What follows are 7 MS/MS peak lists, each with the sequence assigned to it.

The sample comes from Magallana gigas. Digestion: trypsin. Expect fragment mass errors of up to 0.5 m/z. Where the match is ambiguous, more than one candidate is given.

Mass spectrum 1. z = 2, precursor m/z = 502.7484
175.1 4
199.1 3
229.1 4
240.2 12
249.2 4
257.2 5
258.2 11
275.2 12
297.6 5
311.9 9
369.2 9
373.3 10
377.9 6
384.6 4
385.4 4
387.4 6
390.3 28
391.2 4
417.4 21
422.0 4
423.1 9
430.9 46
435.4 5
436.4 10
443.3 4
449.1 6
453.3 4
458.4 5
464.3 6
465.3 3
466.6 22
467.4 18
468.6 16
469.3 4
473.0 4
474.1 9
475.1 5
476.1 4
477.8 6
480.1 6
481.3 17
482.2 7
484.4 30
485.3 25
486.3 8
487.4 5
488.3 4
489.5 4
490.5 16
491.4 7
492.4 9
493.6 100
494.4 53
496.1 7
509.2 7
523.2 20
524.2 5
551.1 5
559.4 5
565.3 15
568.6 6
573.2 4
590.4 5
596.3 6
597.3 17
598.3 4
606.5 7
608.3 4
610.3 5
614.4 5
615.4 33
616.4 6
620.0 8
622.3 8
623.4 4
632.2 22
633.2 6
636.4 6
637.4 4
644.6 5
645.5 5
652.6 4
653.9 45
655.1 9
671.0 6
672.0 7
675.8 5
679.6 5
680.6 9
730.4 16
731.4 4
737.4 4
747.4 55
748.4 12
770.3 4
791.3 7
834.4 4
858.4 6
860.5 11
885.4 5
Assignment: GSIDEIDQK (confidence 99%)
Chemical formula: C41H69N11O18
Fragment assignments: {"precursor-H2O++": 493.6, "y6": 747.4, "y7++": 430.9, "b6": 615.4, "y3": 390.3, "b6-H2O": 597.3, "b7": 730.4, "b3-H2O": 240.2, "y2": 275.2, "y6 M+1": 748.4, "b3": 258.2, "y7": 860.5, "b4": 373.3, "b8": 858.4, "b6 M+1": 616.4, "y5-H2O": 614.4, "b7 M+1": 731.4, "y3 M+1": 391.2, "b6-H2O M+1": 598.3}

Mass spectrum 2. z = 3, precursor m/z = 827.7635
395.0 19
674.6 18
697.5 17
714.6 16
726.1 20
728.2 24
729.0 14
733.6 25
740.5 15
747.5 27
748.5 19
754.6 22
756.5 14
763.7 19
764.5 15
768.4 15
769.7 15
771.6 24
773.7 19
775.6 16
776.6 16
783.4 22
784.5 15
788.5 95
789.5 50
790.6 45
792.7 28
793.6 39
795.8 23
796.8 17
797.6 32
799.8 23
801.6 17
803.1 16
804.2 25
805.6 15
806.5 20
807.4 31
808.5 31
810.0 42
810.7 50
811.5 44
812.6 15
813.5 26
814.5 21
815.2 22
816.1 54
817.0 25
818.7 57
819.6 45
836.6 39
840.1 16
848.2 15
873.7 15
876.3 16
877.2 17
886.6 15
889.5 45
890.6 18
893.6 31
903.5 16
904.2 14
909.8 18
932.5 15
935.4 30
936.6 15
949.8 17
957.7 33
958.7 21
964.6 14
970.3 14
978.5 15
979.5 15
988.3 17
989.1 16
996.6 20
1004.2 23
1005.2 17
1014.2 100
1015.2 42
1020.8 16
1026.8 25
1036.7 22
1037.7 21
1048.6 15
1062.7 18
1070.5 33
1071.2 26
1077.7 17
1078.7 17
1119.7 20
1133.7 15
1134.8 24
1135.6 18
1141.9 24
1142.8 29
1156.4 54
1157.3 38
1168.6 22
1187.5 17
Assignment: AVGNIIQDYDTDKLFPALGFGAR (confidence 99%)
Chemical formula: C113H173N29O34
Fragment assignments: {"y18++": 1014.2, "y8": 788.5, "y21++": 1156.4, "y8 M+1": 789.5, "y19++": 1070.5, "y17++": 957.7, "y16++": 893.6, "y9": 935.4, "y14++": 754.6, "b18++": 988.3, "y10": 1048.6, "y9 M+1": 936.6}

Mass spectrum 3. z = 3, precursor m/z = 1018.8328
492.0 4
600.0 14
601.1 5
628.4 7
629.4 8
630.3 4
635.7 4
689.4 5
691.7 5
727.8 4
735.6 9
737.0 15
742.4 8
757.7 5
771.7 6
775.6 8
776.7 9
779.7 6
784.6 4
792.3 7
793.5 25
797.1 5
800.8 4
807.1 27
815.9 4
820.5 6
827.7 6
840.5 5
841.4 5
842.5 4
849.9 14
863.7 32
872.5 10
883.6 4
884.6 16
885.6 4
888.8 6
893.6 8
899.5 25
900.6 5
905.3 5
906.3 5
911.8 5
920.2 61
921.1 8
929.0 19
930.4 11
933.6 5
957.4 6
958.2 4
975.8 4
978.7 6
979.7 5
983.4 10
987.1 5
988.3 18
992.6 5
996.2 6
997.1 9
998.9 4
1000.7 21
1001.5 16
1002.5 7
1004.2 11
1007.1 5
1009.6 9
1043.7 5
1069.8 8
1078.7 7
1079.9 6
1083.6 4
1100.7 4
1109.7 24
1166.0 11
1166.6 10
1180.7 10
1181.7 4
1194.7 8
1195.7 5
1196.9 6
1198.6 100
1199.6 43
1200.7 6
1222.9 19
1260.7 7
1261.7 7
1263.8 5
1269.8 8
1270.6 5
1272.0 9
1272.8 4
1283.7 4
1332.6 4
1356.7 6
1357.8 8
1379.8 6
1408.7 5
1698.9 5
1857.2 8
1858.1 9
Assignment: DADATLADVDRAEEIISAPTTPIQEEGAR (confidence 90%)
Chemical formula: C127H208N36O51
Fragment assignments: {"y11": 1198.6, "b18-H2O++": 920.2, "y11 M+1": 1199.6, "y8": 899.5, "b15++": 793.5, "y9": 1000.7, "b18++": 929.0, "b17-H2O++": 884.6, "y9 M+1": 1001.5, "b14++": 737.0, "b16++": 849.9, "y11++": 600.0, "y11-H2O": 1180.7, "b9": 872.5, "y14++": 735.6, "b21-H2O++": 1069.8, "y12": 1269.8, "b17++": 893.6, "b21++": 1078.7, "y13": 1356.7, "y12 M+1": 1270.6, "y6": 689.4, "y8 M+1": 900.6, "b16": 1698.9}

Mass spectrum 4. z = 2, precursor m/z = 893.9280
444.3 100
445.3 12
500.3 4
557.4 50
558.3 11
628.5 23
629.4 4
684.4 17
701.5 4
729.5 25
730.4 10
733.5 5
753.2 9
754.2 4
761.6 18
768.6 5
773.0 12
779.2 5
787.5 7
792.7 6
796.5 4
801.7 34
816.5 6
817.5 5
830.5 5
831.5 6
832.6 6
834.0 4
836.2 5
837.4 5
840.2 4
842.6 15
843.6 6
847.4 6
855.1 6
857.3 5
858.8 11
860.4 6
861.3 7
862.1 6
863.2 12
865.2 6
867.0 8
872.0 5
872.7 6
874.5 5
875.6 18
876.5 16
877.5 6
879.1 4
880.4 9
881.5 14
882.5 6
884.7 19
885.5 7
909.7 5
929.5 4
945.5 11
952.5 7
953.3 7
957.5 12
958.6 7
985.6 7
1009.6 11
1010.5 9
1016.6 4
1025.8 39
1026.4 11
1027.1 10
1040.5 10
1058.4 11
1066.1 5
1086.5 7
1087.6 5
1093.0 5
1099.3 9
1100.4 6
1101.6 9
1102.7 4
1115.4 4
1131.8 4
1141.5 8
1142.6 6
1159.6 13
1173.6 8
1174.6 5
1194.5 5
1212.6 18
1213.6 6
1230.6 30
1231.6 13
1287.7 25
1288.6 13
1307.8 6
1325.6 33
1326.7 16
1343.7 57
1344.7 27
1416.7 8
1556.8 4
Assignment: LEGAEGGSEDLTALPDGR (confidence 99%)
Chemical formula: C73H119N21O31
Fragment assignments: {"y4": 444.3, "b14": 1343.7, "y5": 557.4, "b14-H2O": 1325.6, "y12 or b13": 1230.6, "b14 M+1": 1344.7, "y7": 729.5, "y13": 1287.7, "y6": 628.5, "b13-H2O": 1212.6, "b8-NH3": 684.4, "b14-H2O M+1": 1326.7, "y8": 842.6, "b12": 1159.6, "y13 M+1": 1288.6, "y16++": 773.0, "y9": 957.5, "y4 M+1": 445.3, "b10": 945.5, "b11": 1058.4, "y5 M+1": 558.3, "y7 M+1": 730.4, "b11-H2O": 1040.5, "y11": 1173.6, "y14": 1416.7, "b12-H2O": 1141.5, "y10": 1086.5, "y9 M+1": 958.6, "b12-H2O M+1": 1142.6, "y8 M+1": 843.6, "b9": 830.5, "y10 M+1": 1087.6, "y11 M+1": 1174.6, "y17++": 837.4, "b5": 500.3, "y6 M+1": 629.4}

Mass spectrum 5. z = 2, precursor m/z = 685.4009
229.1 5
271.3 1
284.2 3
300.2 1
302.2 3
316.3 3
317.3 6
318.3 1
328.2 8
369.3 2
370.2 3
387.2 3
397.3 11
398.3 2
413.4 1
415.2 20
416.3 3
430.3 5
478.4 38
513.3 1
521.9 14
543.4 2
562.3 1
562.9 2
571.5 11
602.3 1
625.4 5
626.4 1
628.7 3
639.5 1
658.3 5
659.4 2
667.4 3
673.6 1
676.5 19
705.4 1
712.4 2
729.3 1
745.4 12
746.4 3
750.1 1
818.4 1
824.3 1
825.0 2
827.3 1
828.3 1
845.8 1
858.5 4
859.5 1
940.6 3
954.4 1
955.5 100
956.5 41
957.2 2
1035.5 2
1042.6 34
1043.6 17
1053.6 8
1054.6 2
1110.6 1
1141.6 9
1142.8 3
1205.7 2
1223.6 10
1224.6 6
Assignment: LDVSPISDIIGIK (confidence 99%)
Chemical formula: C62H108N14O20
Source protein: Electron transfer flavoprotein subunit alpha (A0A8W8HS69)
Fragment assignments: {"y9": 955.5, "y9 M+1": 956.5, "y9++": 478.4, "y10": 1042.6, "b4": 415.2, "precursor-H2O++": 676.5, "y10 M+1": 1043.6, "y10++": 521.9, "y7": 745.4, "b4-H2O": 397.3, "y11++": 571.5, "b12": 1223.6, "y11": 1141.6, "b10": 1053.6, "b3": 328.2, "b12 M+1": 1224.6, "y3": 317.3, "b6": 625.4, "y6": 658.3, "b2": 229.1, "y4": 430.3, "y8": 858.5, "y11 M+1": 1142.8, "y12++": 628.7, "y7 M+1": 746.4, "a4": 387.2, "b4 M+1": 416.3, "b9": 940.6, "b7": 712.4, "b10 M+1": 1054.6, "y5": 543.4, "y6 M+1": 659.4, "b4-H2O M+1": 398.3, "b11": 1110.6, "y8 M+1": 859.5, "b6 M+1": 626.4}

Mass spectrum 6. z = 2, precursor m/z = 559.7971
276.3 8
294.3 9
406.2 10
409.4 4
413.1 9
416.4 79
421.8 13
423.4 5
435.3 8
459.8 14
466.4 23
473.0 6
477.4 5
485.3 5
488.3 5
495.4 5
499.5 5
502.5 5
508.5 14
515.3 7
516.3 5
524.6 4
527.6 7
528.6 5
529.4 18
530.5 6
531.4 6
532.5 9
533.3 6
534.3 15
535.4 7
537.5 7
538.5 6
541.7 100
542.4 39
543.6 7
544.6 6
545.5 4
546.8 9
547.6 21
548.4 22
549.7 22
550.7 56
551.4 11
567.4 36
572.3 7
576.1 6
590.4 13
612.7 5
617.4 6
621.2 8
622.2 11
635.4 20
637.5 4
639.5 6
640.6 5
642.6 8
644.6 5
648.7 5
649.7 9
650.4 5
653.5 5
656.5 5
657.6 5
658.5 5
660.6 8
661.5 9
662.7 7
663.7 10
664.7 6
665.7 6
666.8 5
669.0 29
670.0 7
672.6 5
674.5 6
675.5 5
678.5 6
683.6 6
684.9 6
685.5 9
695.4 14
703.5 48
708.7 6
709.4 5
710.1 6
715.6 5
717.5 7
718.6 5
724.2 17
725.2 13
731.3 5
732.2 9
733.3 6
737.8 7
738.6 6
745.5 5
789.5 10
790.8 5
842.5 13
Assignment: SLEM(+15.99)LLPSGR (confidence 99%)
Chemical formula: C47H83N13O16S
Fragment assignments: {"y4": 416.4, "precursor-H2O++": 550.7, "b6": 703.5, "y5": 529.4, "y8++": 459.8, "b5": 590.4, "y7": 789.5, "b6-H2O": 685.5, "y6": 642.6, "b5-H2O": 572.3, "y5 M+1": 530.5, "b4": 477.4}

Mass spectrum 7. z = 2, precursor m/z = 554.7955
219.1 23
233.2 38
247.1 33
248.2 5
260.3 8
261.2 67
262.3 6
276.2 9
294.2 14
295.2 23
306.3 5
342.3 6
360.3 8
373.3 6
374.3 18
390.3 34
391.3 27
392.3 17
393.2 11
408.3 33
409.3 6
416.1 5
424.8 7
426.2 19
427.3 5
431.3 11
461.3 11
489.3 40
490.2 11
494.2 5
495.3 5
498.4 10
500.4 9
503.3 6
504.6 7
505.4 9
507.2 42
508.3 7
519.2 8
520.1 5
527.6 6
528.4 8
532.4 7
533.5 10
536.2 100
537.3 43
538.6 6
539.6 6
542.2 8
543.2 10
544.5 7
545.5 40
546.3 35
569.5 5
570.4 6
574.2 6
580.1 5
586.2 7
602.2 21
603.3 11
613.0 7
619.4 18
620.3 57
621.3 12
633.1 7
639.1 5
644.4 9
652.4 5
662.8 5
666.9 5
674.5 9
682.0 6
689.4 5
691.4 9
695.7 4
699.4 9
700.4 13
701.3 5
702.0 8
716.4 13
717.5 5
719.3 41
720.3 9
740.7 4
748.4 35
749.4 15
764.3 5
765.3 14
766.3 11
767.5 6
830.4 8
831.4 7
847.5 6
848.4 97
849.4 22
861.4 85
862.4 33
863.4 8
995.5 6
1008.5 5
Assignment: IFEVINSMR (confidence 99%)
Chemical formula: C49H81N13O14S
Fragment assignments: {"y7": 848.4, "b2": 261.2, "y5": 620.3, "y4": 507.2, "y6": 719.3, "precursor-H2O++": 545.5, "b4": 489.3, "a2": 233.2, "b3": 390.3, "y7 M+1": 849.4, "b5 or y5-H2O": 602.2, "b6": 716.4, "y5 M+1": 621.3, "y8++": 498.4, "b6-NH3": 699.4, "y6 M+1": 720.3, "y7-H2O": 830.4, "y4 M+1": 508.3, "y8": 995.5, "b6 M+1": 717.5, "y2": 306.3}